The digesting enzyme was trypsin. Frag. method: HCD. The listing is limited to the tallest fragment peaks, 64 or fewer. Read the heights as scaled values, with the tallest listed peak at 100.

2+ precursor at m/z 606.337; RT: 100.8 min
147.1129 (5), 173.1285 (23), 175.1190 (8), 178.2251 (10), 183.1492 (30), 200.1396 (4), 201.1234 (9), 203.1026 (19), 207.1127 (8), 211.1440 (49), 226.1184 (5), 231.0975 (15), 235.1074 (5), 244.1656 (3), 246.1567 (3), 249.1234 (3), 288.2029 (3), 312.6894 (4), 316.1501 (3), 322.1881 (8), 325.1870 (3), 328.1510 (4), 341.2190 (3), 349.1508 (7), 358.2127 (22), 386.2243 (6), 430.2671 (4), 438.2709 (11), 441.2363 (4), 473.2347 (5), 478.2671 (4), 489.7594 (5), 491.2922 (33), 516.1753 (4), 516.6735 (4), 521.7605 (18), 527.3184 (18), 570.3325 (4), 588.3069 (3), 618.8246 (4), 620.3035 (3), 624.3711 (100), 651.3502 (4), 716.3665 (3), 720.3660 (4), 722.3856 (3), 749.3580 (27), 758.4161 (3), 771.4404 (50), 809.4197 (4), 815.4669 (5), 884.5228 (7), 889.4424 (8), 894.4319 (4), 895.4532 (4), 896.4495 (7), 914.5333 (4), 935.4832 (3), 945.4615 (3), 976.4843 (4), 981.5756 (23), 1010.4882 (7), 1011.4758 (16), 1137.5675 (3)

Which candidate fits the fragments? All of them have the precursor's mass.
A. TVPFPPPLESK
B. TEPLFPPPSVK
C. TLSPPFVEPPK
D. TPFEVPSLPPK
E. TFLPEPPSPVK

B, TEPLFPPPSVK. Looking at matched b and y ions, we get 2 for A, 14 for B, 3 for C, 3 for D and 7 for E.

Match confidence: 99%
Labelled peaks: y1 at 147.1129, y4 at 430.2671, y5 at 527.3184, y6 at 624.3711, y6(2+) at 312.6894, y7 at 771.4404, y7(2+) at 386.2243, y8 at 884.5228, y9 at 981.5756, y9(2+) at 491.2922, b2 at 231.0975, b3 at 328.1510, b4 at 441.2363, b5 at 588.3069, a2 at 203.1026, internal PL-28 at 183.1492, internal PL at 211.1440, internal PLF at 358.2127, internal PPPSV at 478.2671